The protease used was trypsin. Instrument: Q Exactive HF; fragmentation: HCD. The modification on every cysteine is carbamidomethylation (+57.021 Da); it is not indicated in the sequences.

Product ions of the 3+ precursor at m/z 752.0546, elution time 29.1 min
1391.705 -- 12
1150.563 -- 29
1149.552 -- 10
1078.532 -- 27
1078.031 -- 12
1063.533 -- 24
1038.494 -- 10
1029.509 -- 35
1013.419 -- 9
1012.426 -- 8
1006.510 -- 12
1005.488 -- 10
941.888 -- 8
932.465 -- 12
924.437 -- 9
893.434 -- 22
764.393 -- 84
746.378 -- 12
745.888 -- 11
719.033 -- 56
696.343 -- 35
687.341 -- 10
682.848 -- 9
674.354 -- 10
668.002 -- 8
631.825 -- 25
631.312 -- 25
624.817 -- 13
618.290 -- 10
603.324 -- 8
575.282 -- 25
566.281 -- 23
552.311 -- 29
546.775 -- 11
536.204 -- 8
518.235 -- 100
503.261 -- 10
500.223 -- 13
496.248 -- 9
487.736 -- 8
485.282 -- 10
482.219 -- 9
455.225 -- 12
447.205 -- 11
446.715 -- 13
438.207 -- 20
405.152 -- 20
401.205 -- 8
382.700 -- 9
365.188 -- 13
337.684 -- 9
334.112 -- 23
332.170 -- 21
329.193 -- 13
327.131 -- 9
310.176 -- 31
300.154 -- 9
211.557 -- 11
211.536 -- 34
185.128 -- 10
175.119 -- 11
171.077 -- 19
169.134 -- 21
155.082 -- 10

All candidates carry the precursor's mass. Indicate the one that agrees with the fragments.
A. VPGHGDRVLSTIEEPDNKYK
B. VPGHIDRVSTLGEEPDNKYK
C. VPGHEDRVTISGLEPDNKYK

The answer is VPGHEDRVTISGLEPDNKYK, option C.

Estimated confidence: 0.99
Peaks accounted for: 310.176 [y2] | 552.311 [y4] | 764.393 [y6] | 382.700 [y6 2+] | 893.434 [y7] | 1006.510 [y8] | 1063.533 [y9] | 1150.563 [y10] | 682.848 [y12 2+] | 932.465 [y16 2+] | 1029.509 [y18 2+] | 1078.031 [y19 2+] | 496.248 [b9 2+] | 624.817 [b12 2+] | 745.888 [b14 2+] | 438.207 [y7-H2O 2+] | 674.354 [y12-NH3 2+] | 487.736 [b9-NH3 2+] | 169.134 [a2] | 746.378 [p-NH3 3+] | 300.154 [internal GLE] | 455.225 [internal PDNK] | 536.204 [internal PGHED] | 1078.532 [y19 2+ M+1]